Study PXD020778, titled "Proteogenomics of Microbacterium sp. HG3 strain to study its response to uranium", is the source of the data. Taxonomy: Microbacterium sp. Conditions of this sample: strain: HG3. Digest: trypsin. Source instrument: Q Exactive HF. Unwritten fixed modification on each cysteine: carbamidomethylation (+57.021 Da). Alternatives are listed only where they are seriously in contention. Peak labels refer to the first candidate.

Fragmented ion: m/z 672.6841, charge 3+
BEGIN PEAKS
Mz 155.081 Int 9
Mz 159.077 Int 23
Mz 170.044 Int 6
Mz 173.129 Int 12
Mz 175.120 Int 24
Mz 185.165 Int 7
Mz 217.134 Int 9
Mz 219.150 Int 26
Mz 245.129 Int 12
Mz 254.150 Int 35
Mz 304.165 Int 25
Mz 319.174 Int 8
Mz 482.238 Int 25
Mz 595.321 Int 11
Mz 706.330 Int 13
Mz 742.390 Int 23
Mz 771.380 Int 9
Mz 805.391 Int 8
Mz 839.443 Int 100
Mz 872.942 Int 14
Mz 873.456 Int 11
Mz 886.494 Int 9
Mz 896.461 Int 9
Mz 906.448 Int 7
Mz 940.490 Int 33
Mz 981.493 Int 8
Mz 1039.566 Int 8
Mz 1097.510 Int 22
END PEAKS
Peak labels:
159.08 → b2
175.12 → y1
217.13 → int. PF-CO
245.13 → int. PF
254.15 → b3-H2O
319.17 → y3
482.24 → y4
595.32 → y5
706.33 → int. PADREH
742.39 → y6
839.44 → y7
872.94 → y15++
940.49 → y8
1039.57 → y9
Interpretation: ASLPADREHVTPFLYSGR (99%)
Modified residues: none | Precursor error: +4.0 ppm | Matched intensity: 67% | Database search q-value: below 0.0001 | Observed mass: 2015.030 Da | Order not fixed by the main ion series: A1-S2, P4-H9, S16-G17